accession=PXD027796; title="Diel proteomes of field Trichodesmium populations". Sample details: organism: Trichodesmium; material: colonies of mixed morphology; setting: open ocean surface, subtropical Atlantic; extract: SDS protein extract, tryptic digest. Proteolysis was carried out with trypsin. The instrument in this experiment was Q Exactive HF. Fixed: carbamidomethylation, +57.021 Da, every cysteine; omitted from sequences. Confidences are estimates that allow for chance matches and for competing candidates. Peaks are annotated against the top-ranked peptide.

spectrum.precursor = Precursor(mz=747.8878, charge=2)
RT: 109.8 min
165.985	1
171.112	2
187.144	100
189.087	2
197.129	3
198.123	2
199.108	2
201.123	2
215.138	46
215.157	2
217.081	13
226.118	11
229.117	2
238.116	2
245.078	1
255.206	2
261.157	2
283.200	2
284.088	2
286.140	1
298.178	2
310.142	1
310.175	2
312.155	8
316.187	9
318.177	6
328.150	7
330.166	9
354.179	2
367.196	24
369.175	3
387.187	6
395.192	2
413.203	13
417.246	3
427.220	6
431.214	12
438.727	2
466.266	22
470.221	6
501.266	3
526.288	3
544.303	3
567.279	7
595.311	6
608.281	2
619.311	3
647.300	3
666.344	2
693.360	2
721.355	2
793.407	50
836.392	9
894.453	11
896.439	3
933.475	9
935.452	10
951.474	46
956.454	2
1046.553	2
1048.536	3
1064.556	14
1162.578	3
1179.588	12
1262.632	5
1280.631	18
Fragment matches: 171.112 is internal LG, 187.144 is a2, 189.087 is internal SE-CO, 197.129 is b2-H2O, 199.108 is internal TP, 201.123 is internal LS, 215.138 is b2, 217.081 is internal SE, 229.117 is internal EV, 286.140 is internal EVG, 310.175 is y2, 312.155 is internal LSE-H2O, 328.150 is internal PTE, 330.166 is internal LSE, 367.196 is y3, 387.187 is internal SELG, 413.203 is b4-H2O, 427.220 is internal PTEV, 431.214 is b4, 438.727 is y8-H2O++, 466.266 is y4, 526.288 is b5-H2O, 595.311 is y5, 647.300 is internal PTEVGY, 793.407 is y7, 894.453 is y8, 951.474 is y9, 1046.553 is y10-H2O, 1064.556 is y10, 1262.632 is y12-H2O, 1280.631 is y12
Proposed peptide: TLSELGTPTEVGYK
ID confidence: 0.99
Monoisotopic mass: 1493.7613 Da
Precursor error: -0.2 ppm
Cleavages seen: 9 of 13
Observed mass: 1493.761 Da
Order not shown by the fragments: T1-L2, S3-E4, P8-T9, Y13-K14